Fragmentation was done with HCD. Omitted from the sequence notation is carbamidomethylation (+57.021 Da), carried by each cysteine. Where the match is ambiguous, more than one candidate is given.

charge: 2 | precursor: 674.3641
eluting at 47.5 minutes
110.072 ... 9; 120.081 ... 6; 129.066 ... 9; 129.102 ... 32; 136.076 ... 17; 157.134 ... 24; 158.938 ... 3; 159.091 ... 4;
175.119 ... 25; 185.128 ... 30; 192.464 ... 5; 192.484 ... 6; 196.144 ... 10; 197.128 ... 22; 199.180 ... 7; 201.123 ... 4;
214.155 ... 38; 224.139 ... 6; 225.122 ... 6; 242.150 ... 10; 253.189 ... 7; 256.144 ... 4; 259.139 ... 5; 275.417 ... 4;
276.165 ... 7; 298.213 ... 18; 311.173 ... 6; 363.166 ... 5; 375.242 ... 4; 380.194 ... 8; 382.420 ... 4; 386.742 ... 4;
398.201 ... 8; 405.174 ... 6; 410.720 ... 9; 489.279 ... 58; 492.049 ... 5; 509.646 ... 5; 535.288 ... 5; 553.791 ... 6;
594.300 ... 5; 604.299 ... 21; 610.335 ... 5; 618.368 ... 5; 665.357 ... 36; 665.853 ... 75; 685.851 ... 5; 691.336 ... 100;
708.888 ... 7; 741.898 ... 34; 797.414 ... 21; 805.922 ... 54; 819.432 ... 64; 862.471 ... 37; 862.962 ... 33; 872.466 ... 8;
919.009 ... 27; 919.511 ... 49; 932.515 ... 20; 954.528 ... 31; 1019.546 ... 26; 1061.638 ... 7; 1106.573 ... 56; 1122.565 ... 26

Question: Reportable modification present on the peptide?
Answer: Negative.

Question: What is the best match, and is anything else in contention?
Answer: QISSIKSDNVTR, high

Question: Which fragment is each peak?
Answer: 175.119 y1; 201.123 int IS; 214.155 a2; 224.139 b2-H2O; 225.122 b2-NH3; 242.150 b2; 259.139 y2-NH3; 276.165 y2; 311.173 b3-H2O; 398.201 b4-H2O; 489.279 y4; 553.791 y10++; 604.299 y5; 610.335 y11++; 665.357 p-H2O++; 665.853 p-NH3++; 691.336 y6; 819.432 y7; 932.515 y8; 1019.546 y9; 1106.573 y10

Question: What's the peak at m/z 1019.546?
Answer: m/z 1019.546 = y9; the last 9 residues (SIKSDNVTR), charge 1+.

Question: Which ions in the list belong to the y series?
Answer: y1, y2, y4, y5, y6, y7, y8, y9, y10 and y11.

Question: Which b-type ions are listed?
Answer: b2.

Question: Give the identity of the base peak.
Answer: At m/z 691.336: y6, corresponding to the last 6 residues (SDNVTR), charge 1+.